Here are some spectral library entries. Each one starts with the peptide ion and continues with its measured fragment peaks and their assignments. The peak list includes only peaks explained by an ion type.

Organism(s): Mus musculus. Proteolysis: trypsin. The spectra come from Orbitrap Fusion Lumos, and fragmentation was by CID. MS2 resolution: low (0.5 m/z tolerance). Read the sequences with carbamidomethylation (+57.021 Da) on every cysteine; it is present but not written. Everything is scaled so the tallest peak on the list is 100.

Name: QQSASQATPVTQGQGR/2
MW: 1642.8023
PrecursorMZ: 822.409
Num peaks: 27
398.3 4 b4-NH3
417.3 10 y4
485.2 3 b5-NH3
545.4 7 y5
613.2 4 b6-NH3
630.4 3 b6
646.3 23 y6
647.4 5 y6 isotope
684.3 19 b7-NH3
784.4 8 b8-H2O
785.4 25 b8-NH3
786.4 7 b8-NH3 isotope
802.4 14 b8
813.4 95 precursor-H2O++
842.5 100 y8
843.4 20 y8 isotope
943.6 32 y9
944.6 9 y9 isotope
980.5 4 b10-H2O
981.5 7 b10-NH3
998.5 5 b10
1014.6 18 y10
1015.5 4 y10 isotope
1142.6 8 y11
1227.6 4 b12
1229.7 8 y12
1387.7 5 y14
Reliability: 99%

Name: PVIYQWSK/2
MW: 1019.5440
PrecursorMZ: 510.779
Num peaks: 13
169.2 22 a2
197.2 26 b2
310.3 9 b3
420.2 5 y3
473.3 4 b4
501.6 18 precursor-H2O++
601.3 4 b5
711.3 35 y5
712.4 21 y5 isotope
787.5 3 b6
824.5 100 y6
825.5 68 y6 isotope
923.6 7 y7
Reliability: 99%